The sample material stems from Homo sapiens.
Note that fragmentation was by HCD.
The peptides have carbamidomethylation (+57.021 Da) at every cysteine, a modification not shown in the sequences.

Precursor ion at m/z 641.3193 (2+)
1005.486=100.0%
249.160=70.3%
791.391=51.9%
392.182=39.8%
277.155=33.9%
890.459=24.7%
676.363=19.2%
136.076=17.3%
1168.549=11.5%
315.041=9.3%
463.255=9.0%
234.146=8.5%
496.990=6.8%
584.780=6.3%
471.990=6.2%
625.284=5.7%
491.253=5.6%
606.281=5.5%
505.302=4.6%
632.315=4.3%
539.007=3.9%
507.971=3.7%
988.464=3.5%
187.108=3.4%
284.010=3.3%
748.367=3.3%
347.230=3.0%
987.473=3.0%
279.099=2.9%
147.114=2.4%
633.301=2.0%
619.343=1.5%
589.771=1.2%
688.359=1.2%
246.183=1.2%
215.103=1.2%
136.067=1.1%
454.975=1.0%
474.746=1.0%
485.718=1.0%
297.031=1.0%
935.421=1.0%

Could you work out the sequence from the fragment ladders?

The precursor ion (m/z 641.3193, charge 2+) has a neutral mass of 1280.624 Da.

The y series goes from the C-terminus, and its starting value is water plus a proton (19.018):
y1 147.114: +128.096 = K
y2 234.146: +87.032 = S
y3 347.230: +113.084 = L/I
y5 505.302: +158.072 = maybe A + S, or G + T; order not shown
y6 619.343: +114.041 = N
y7 676.363: +57.020 = G
y8 791.391: +115.028 = D
y9 890.459: +99.068 = V
y10 1005.486: +115.027 = D
y11 1168.549: +163.063 = Y
Delta mass, final y ion to intact peptide (MH+): 113.08 = L/I

b ions read from the N-terminal end; the starting point is a proton (1.007):
b2 277.155: +276.148 = maybe L/I + Y; order not shown
b3 392.182: +115.027 = D
b4 491.253: +99.071 = V
b5 606.281: +115.028 = D
b ion 935.421: +329.140 = residues not identified by this step
Delta mass, final b ion to full peptide (MH+ minus water): 328.20 = residues not identified by this step

Combined: LYDVDGN[gap 158.072]LSK. These steps give only the mass of each gap. Leu and Ile weigh the same, so both are written L.

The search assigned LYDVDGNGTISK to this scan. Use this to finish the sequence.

158.072 = GT (calculated 158.069)
Calculated mass 1280.625 Da; observed 1280.624 Da.

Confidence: 99%
Fragment annotation:
Y immonium: 136.076
y1: 147.114
int(DV-CO): 187.108
int(DV): 215.103
y2: 234.146
a2: 249.160
b2: 277.155
int(YD): 279.099
y3: 347.230
b3: 392.182
a4: 463.255
b4: 491.253
y5: 505.302
y11^2+: 584.780
b5: 606.281
y6: 619.343
precursor-H2O^2+: 632.315
y7: 676.363
y8: 791.391
y9: 890.459
b9: 935.421
y10-H2O: 987.473
y10-NH3: 988.464
y10: 1005.486
y11: 1168.549